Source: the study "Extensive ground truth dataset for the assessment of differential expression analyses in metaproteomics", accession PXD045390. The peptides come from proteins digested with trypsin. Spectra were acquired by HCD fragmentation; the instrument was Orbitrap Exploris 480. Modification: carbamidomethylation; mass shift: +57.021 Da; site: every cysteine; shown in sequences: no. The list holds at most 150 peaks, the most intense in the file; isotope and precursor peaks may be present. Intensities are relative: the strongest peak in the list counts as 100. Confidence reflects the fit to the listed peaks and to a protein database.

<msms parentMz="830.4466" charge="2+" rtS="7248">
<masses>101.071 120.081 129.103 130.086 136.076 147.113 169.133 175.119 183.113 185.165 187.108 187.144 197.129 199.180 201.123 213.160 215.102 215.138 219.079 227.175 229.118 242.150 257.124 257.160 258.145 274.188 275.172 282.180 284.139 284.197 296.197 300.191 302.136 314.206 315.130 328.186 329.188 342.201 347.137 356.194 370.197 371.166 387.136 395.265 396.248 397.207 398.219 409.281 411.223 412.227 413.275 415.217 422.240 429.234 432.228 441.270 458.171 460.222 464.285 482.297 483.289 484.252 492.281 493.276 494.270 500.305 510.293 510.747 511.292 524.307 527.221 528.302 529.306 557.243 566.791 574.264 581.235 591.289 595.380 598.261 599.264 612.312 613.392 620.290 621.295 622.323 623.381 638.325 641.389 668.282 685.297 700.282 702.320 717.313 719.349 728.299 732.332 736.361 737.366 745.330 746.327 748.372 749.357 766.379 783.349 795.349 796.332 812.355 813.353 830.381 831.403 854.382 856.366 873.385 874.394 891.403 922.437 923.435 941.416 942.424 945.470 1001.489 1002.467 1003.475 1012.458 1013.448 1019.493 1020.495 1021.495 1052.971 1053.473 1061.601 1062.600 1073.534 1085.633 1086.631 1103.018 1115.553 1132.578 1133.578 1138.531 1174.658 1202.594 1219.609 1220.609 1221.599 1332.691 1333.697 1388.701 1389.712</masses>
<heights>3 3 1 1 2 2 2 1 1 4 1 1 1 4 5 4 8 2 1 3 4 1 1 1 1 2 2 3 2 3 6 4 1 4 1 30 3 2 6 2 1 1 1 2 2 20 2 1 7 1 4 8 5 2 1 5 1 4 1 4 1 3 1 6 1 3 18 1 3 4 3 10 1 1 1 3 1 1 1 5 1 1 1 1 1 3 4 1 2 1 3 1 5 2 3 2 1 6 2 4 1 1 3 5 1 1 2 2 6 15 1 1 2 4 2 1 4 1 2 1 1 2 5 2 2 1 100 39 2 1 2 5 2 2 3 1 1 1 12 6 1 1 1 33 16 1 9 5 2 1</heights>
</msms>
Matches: {"VDIISLPWNEAFQK": "90%"}
Modifications: none
Calculated mass: 1658.8668 Da
Precursor mass error: +7.1 ppm
Order not shown by the fragments: V1-D2
Peak labels: 1019.49 [y8]; 1020.50 [y8+i]; 1219.61 [y10]; 328.19 [b3]; 510.29 [b5-18]; 1220.61 [y10+i]; 1132.58 [y9]; 528.30 [b5]; 1332.69 [y11]; 215.10 [b2]; 1133.58 [y9+i]; 736.36 [y6]; 493.28 [y4]; 296.20 [internal-IIS-18]; 422.24 [y3]; 201.12 [internal-IS]; 1002.47 [y8-17]; 1333.70 [y11+i]; 441.27 [b4]; 598.26 [internal-PWNEA]; 300.19 [a3]; 199.18 [internal-II-28]; 745.33 [internal-PWNEAF]; 922.44 [y7]; 623.38 [b6-18]; 413.28 [a4]; 229.12 [internal-DI]; 314.21 [internal-IIS]; 120.08 [Imm-F]; 329.19 [b3+i]; 101.07 [Imm-Q]; 227.18 [internal-II]; 511.29 [b5-18+i]; 622.32 [y5]; 527.22 [internal-PWNE]; 500.31 [a5]; 484.25 [internal-SLPW]; 342.20 [internal-DII]; 429.23 [internal-DIIS]; 1021.50 [y8+2i]; 147.11 [y1]; 641.39 [b6]; 1001.49 [y8-18]; 1003.48 [y8-17+i]; 737.37 [y6+i]; 284.14 [internal-PW]; 275.17 [y2]; 529.31 [b5+i]; 315.13 [internal-NEA]; 187.11 [a2]; 129.10 [y1-18]; 613.39 [a6]; 130.09 [y1-17]; 258.15 [y2-17]; 923.44 [y7+i]; 183.11 [internal-IS-18]; 257.16 [y2-18]; 566.79 [y9(2+)]; 746.33 [internal-PWNEAF+i]; 1115.55 [y9-17]; 599.26 [internal-PWNEA+i]